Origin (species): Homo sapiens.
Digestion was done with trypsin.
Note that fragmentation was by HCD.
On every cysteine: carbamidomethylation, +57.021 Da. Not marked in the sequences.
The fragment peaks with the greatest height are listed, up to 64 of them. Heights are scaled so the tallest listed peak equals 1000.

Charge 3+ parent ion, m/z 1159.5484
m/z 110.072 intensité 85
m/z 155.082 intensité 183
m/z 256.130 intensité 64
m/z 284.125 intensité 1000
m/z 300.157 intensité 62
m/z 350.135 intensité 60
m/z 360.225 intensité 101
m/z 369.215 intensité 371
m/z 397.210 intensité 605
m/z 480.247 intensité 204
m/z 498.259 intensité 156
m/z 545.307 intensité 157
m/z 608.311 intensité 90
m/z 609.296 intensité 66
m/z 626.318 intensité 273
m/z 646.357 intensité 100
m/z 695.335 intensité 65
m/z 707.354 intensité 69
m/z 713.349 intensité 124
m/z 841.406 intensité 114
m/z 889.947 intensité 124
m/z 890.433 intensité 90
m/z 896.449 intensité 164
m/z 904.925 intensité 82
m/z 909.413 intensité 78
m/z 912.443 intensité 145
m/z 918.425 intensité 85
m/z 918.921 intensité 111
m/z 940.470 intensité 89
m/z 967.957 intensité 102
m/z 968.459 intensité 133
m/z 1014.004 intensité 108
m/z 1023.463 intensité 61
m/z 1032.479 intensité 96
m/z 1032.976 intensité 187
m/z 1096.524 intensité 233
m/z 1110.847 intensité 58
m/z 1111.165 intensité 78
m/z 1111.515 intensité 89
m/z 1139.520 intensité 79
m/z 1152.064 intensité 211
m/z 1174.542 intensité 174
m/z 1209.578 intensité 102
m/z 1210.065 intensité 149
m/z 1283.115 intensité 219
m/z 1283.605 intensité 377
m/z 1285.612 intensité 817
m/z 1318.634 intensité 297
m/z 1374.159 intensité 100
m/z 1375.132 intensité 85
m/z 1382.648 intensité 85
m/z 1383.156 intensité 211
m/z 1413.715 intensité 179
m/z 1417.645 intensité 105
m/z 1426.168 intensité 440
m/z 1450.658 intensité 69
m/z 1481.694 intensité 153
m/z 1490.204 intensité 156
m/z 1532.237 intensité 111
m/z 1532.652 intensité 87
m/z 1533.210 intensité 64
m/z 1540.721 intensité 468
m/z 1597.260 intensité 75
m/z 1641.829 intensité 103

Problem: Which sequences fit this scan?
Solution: PGEITQSQAFDFEFTHVEKPYESYTGQNVK
P(correct): 0.99

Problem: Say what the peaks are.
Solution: 360.225 [y3+], 545.307 [y5+], 646.357 [y6+], 896.449 [y8+], 1285.612 [y11+], 1413.715 [y12+], 707.354 [y12++], 1641.829 [y14+], 889.947 [y15++], 940.470 [y16++], 1014.004 [y17++], 1152.064 [y19++], 1209.578 [y20++], 1283.115 [y21++], 1318.634 [y22++], 1382.648 [y23++], 1426.168 [y24++], 1490.204 [y25++], 1540.721 [y26++], 1597.260 [y27++], 155.082 [b2+], 284.125 [b3+], 397.210 [b4+], 498.259 [b5+], 626.318 [b6+], 713.349 [b7+], 841.406 [b8+], 912.443 [b9+], 1174.542 [b11+], 1450.658 [b13+], 918.425 [b16++], 967.957 [b17++], 1032.479 [b18++], 1096.524 [b19++], 1374.159 [y23-NH3++], 1417.645 [y24-NH3++], 1481.694 [y25-NH3++], 1532.237 [y26-NH3++], 480.247 [b5-H2O+], 608.311 [b6-H2O+], 609.296 [b6-NH3+], 695.335 [b7-H2O+], 909.413 [b16-H2O++], 1023.463 [b18-H2O++], 256.130 [a3+], 369.215 [a4+], 300.157 [int. GEI], 110.072 [imm H], 918.921 [b16++ isotope], 968.459 [b17++ isotope], 1032.976 [b18++ isotope], 1383.156 [y23++ isotope]

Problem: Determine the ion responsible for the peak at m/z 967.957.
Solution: m/z 967.957 is due to b17++, that is, the first 17 residues (PGEITQSQAFDFEFTHV), charge 2+.

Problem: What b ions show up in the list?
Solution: b2, b3, b4, b5, b6, b7, b8, b9, b11, b13, b16, b17, b18 and b19.

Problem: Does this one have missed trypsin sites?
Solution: The peptide contains none.